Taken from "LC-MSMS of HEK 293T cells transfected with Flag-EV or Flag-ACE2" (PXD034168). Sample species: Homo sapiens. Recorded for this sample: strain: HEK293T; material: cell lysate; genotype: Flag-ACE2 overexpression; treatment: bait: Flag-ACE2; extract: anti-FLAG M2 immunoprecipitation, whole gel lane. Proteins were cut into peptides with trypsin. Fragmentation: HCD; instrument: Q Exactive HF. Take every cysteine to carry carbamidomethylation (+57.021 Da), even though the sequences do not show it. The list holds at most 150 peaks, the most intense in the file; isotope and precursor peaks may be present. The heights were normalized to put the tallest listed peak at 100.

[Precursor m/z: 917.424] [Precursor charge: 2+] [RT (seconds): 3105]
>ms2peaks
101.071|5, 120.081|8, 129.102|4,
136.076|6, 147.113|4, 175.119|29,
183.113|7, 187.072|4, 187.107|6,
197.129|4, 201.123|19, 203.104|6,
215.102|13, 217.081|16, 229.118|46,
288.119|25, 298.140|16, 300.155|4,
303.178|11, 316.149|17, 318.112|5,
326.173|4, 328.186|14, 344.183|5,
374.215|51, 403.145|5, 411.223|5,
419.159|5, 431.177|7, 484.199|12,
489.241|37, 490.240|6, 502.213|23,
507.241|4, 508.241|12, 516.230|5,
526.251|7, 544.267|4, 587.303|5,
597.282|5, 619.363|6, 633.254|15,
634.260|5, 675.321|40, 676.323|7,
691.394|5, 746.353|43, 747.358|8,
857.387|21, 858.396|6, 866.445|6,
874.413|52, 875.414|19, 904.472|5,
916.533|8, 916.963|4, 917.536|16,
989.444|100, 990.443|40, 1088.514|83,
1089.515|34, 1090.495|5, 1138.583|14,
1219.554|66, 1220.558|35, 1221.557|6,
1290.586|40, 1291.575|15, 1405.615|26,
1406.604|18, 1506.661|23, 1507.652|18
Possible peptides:
* IDVTDAMVDQAWDAQR (confidence 0.99)
Modifications: none; Molecular formula: C77H120N22O28S; Theoretical neutral mass: 1832.8363 Da; Bonds covered: 12 of 15; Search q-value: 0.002; Source protein: Angiotensin-converting enzyme 2 (ACE2, Q9BYF1); Protein positions: 291-306; Species: Homo sapiens; Precursor neutral mass: 1832.833 Da; Order not fixed by the main ion series: I1-D2, M7-V8, Q10-A11
Explained peaks: 175.119 [y1] | 303.178 [y2] | 374.215 [y3] | 489.241 [y4] | 675.321 [y5] | 874.413 [y7] | 989.444 [y8] | 1219.554 [y10] | 1290.586 [y11] | 1405.615 [y12] | 1506.661 [y13] | 229.118 [b2] | 328.186 [b3] | 544.267 [b5] | 857.387 [y7-NH3] | 411.223 [b4-H2O] | 526.251 [b5-H2O] | 597.282 [b6-H2O] | 201.123 [a2] | 187.072 [DA internal] | 187.107 [DV-CO internal] | 215.102 [DV internal] | 217.081 [TD internal] | 288.119 [TDA internal] | 298.140 [DVT-H2O internal] | 316.149 [DVT internal] | 318.112 [DAM internal] | 419.159 [TDAM internal] | 431.177 [DVTD internal] | 101.071 [immonium Q] | 490.240 [y4 iso1] | 676.323 [y5 iso1] | 858.396 [y7-NH3 iso1] | 875.414 [y7 iso1] | 990.443 [y8 iso1] | 1220.558 [y10 iso1] | 1221.557 [y10 iso2] | 1507.652 [y13 iso1]